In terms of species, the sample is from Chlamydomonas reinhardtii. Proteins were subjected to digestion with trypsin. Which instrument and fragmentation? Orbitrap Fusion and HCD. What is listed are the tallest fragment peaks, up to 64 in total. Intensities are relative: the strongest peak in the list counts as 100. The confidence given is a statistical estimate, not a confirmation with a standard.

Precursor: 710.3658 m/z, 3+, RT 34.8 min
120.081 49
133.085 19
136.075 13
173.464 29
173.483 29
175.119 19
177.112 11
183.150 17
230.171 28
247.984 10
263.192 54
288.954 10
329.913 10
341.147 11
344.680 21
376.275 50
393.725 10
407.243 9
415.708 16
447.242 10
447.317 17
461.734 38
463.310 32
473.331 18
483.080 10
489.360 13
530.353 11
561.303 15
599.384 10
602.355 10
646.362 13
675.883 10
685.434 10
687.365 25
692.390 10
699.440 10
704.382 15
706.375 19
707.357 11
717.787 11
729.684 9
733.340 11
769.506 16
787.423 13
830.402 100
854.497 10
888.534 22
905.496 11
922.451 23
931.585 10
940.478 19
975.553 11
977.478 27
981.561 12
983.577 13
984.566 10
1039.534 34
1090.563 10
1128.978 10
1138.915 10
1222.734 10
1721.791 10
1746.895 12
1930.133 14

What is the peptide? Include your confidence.
[TMT6plex]-ELSM[Oxidation]FSVLFPGDASLDR
Confidence: very strong, 99%

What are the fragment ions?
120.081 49 F immonium
133.085 19 unassigned
136.075 13 unassigned
173.464 29 unassigned
173.483 29 unassigned
175.119 19 y1
177.112 11 unassigned
183.150 17 unassigned
230.171 28 cleaved tag
247.984 10 unassigned
263.192 54 unassigned
288.954 10 unassigned
329.913 10 unassigned
341.147 11 int PGDA
344.680 21 unassigned
376.275 50 unassigned
393.725 10 unassigned
407.243 9 unassigned
415.708 16 y8^2
447.242 10 unassigned
447.317 17 unassigned
461.734 38 unassigned
463.310 32 unassigned
473.331 18 unassigned
483.080 10 unassigned
489.360 13 unassigned
530.353 11 unassigned
561.303 15 y5
599.384 10 unassigned
602.355 10 unassigned
646.362 13 unassigned
675.883 10 unassigned
685.434 10 unassigned
687.365 25 unassigned
692.390 10 unassigned
699.440 10 unassigned
704.382 15 unassigned
706.375 19 b4
707.357 11 unassigned
717.787 11 unassigned
729.684 9 unassigned
733.340 11 y7
769.506 16 unassigned
787.423 13 unassigned
830.402 100 y8
854.497 10 unassigned
888.534 22 unassigned
905.496 11 unassigned
922.451 23 b6-18
931.585 10 unassigned
940.478 19 b6
975.553 11 unassigned
977.478 27 y9
981.561 12 unassigned
983.577 13 unassigned
984.566 10 unassigned
1039.534 34 b7
1090.563 10 y10
1128.978 10 unassigned
1138.915 10 unassigned
1222.734 10 unassigned
1721.791 10 unassigned
1746.895 12 unassigned
1930.133 14 unassigned

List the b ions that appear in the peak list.
b4, b6 and b7.